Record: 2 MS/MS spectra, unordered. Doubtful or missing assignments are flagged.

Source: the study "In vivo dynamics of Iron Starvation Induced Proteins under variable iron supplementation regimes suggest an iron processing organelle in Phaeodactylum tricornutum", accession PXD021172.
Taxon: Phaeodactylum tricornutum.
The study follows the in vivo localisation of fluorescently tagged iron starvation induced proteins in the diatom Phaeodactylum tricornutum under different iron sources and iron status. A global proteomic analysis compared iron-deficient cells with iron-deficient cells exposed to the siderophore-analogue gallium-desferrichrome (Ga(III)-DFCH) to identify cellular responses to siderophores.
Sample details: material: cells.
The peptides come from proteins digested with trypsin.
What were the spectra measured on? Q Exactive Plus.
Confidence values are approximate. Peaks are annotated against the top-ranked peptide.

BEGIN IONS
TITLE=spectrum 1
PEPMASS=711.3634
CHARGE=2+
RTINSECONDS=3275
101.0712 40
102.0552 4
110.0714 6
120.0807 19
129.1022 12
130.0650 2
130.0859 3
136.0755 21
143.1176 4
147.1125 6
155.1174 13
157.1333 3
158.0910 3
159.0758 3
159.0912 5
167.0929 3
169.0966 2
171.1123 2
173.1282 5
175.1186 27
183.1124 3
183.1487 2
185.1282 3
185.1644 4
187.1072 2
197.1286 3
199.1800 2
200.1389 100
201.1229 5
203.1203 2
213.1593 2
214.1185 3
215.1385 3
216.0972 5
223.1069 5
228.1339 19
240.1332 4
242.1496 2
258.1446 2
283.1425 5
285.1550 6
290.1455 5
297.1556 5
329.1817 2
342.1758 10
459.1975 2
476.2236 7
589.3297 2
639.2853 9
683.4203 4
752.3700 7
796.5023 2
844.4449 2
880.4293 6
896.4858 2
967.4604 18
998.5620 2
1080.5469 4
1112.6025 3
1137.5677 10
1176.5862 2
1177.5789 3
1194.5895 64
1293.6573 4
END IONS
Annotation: 200.1389 [a2] | 1194.5895 [y10] | 101.0712 [a1] | 175.1186 [y1] | 136.0755 [immonium Y] | 228.1339 [b2] | 967.4604 [y7] | 342.1758 [b4] | 1137.5677 [y9] | 639.2853 [y4] | 476.2236 [y3] | 752.3700 [y5] | 285.1550 [b3] | 880.4293 [y6] | 173.1282 [LS-28 internal] | 159.0912 [immonium W] | 201.1229 [LS internal] | 216.0972 [SQ internal] | 290.1455 [y2] | 1293.6573 [y11] | 143.1176 [GL-28 internal] | 1080.5469 [y8] | 240.1332 [GLS-18 internal] | 158.0910 [y1-17] | 183.1124 [LS-18 internal] | 214.1185 [VGG internal] | 171.1123 [GL internal] | 242.1496 [QL internal] | 329.1817 [LSQ internal] | 459.1975 [y3-17] | 1176.5862 [y10-18] | 258.1446 [GLS internal]
Best candidate: [Carbamidomethyl]-AVGGLSQLYWDR
Posterior probability: 80%
Other possibilities: n/a

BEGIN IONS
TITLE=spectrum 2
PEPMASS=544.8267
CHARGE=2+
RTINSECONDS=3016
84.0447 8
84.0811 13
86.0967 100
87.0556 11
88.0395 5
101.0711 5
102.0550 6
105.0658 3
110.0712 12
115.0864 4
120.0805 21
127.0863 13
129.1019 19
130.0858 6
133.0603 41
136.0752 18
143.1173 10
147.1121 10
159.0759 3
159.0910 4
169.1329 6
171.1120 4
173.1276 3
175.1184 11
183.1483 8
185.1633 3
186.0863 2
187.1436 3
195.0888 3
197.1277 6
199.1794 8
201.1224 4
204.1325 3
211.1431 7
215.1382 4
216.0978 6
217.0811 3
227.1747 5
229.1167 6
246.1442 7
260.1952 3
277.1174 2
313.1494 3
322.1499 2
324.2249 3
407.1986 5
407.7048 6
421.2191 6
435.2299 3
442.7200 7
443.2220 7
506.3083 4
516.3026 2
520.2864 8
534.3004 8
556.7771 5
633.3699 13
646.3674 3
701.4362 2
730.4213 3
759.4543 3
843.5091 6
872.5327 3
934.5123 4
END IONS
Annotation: 86.0967 [immonium L/I] | 133.0603 [y1] | 633.3699 [b6] | 110.0712 [immonium H] | 87.0556 [immonium N] | 199.1794 [LL-28 internal] | 534.3004 [b5] | 183.1483 [a2] | 520.2864 [PSHVV internal] | 211.1431 [b2] | 246.1442 [y2] | 843.5091 [b8] | 229.1167 [y2-17] | 169.1329 [VP-28 internal] | 421.2191 [PSHV internal] | 197.1277 [VP internal] | 227.1747 [LL internal] | 506.3083 [a5] | 730.4213 [b7] | 435.2299 [b4] | 324.2249 [PLL internal] | 322.1499 [PSH internal]
Best candidate: LPSHVVPLLN
Posterior probability: 99%
Other possibilities: n/a
Mods: none
Elemental formula: C51H85N13O13
Stretches of unproven order: L1-P2, S3-H4